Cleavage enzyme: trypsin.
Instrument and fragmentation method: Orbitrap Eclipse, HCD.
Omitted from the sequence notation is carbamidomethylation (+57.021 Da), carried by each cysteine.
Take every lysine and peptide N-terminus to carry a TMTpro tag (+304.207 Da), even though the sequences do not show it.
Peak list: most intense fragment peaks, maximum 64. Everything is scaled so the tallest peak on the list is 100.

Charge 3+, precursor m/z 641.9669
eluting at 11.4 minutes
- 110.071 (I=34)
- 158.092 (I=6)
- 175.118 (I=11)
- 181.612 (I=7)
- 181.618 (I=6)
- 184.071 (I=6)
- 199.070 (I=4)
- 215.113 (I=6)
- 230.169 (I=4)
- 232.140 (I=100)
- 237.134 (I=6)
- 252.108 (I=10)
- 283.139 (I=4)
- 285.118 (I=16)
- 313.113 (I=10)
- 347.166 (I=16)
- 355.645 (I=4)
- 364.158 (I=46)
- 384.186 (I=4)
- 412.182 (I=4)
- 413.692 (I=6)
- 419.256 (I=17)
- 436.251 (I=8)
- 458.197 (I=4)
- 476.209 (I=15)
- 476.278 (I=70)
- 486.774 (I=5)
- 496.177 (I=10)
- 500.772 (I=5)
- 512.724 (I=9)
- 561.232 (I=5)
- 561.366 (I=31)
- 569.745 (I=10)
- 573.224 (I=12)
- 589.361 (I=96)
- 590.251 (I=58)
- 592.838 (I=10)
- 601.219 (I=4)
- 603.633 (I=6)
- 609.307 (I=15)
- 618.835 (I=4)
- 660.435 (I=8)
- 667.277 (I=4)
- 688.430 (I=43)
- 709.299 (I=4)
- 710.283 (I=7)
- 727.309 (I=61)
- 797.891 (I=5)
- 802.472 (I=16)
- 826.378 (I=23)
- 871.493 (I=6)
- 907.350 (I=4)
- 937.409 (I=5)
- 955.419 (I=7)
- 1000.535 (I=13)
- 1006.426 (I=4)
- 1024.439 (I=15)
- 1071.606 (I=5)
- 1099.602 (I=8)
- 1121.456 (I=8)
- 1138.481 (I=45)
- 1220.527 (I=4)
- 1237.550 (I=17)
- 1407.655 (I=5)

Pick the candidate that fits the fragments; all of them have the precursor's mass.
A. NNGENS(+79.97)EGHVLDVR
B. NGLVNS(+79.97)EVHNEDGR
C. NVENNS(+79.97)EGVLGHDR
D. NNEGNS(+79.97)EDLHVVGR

B, i.e. NGLVNS(+79.97)EVHNEDGR.

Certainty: almost certain
Annotated peaks:
- imm. H, 110.071
- y1-NH3, 158.092
- y1, 175.118
- y2-NH3, 215.113
- y2, 232.140
- int. VH, 237.134
- int. HN, 252.108
- y3, 347.166
- y6-NH3 2+, 355.645
- y6 2+, 364.158
- y7 2+, 413.692
- b1, 419.256
- y4-H2O, 458.197
- y4, 476.209
- b2, 476.278
- int. HNED, 496.177
- y9-H3PO4 2+, 512.724
- a3, 561.366
- y10-H3PO4 2+, 569.745
- y5-NH3, 573.224
- b3, 589.361
- y5, 590.251
- precursor-H3PO4 3+, 609.307
- b9-H3PO4 2+, 618.835
- a4, 660.435
- b4, 688.430
- y6-H2O, 709.299
- y6-NH3, 710.283
- y6, 727.309
- b12-H3PO4 2+, 797.891
- b5, 802.472
- y7, 826.378
- b6-H3PO4, 871.493
- y8-H2O, 937.409
- y8, 955.419
- b7-H3PO4, 1000.535
- y9-H3PO4, 1024.439
- b8-H3PO4, 1099.602
- y10-H3PO4, 1138.481
- y11-H3PO4, 1237.550
- y13-H3PO4, 1407.655